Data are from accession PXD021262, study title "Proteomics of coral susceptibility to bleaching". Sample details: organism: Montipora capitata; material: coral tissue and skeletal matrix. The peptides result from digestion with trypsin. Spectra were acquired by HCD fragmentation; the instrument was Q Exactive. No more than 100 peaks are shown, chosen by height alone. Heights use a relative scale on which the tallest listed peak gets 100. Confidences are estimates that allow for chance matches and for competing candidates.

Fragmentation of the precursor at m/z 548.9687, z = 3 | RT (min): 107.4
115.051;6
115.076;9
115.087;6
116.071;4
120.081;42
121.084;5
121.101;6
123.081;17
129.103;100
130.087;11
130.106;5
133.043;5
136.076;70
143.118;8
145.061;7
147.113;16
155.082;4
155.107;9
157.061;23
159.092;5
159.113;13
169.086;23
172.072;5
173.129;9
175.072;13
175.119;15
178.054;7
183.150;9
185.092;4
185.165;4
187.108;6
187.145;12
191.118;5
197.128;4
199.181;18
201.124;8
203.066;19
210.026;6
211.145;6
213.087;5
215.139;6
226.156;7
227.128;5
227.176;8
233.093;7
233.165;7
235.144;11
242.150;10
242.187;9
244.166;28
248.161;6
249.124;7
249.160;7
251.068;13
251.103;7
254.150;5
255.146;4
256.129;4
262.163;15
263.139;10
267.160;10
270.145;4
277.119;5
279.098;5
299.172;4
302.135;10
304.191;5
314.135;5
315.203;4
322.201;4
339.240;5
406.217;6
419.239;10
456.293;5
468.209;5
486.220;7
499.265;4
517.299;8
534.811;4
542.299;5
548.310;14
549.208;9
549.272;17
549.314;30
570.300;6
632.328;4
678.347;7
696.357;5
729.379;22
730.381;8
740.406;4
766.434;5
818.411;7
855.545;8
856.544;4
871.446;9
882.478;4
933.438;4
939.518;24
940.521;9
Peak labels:
m/z 147.113: y_1
m/z 244.166: y_2
m/z 315.203: y_3
m/z 517.299: y_5
m/z 632.328: y_6
m/z 729.379: y_7
m/z 939.518: y_9
m/z 203.066: b_2
m/z 302.135: b_3
m/z 129.103: y_1-H2O
m/z 130.087: y_1-NH3
m/z 226.156: y_2-H2O
m/z 175.072: a_2
m/z 270.145: internal TAP
m/z 314.135: internal PDT
m/z 339.240: internal LKP
m/z 486.220: internal PDTTA
m/z 136.076: imm(Y)
m/z 130.106: y_1-H2O M+1
m/z 730.381: y_7 M+1
m/z 940.521: y_9 M+1
Likeliest peptide: SDVYLKPLPDTTAPK
Probability: 99%
Alternative assignments: none found
Molecular formula: C75H121N17O24
Explained intensity: 36%
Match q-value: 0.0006
Termini: one end was not made by the enzyme